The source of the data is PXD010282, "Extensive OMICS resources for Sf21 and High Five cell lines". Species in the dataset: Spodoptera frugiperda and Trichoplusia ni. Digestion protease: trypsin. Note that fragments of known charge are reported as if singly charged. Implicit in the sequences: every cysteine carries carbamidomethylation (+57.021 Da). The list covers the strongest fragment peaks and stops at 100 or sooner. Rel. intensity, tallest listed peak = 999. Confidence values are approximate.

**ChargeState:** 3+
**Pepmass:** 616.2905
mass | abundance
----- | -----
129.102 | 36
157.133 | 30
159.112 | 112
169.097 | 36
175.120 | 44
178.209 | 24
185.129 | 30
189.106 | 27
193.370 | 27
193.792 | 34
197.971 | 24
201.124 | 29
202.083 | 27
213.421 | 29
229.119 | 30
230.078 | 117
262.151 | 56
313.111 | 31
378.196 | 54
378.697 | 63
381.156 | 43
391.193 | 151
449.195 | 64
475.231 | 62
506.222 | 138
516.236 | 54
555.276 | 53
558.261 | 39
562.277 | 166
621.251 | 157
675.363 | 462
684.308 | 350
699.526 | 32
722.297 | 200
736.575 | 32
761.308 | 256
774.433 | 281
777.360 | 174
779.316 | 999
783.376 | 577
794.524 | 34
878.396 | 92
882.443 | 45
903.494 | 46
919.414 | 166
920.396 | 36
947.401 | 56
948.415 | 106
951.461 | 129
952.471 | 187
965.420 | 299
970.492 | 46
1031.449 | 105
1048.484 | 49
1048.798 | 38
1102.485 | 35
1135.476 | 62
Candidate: AAFHQEVVSVGTDDESR
Confidence: confident, 99%
Other candidates: -
Calculated mass: 1845.8493 Da | Intensity explained: 58% | Measured neutral mass: 1845.850 Da | Order taken from the database: A1-Q5
Fragment annotation: 779.316 y7, 783.376 b7, 684.308 b6, 965.420 y9, 761.308 y7-H2O, 722.297 y6, 952.471 b9-NH3, 621.251 y5, 391.193 y3, 506.222 y4, 951.461 b9-H2O, 878.396 y8, 947.401 y9-H2O, 262.151 y2, 555.276 b5, 882.443 b8, 175.120 y1, 381.156 y7-H2O 2+, 229.119 internal EV, 201.124 internal EV-CO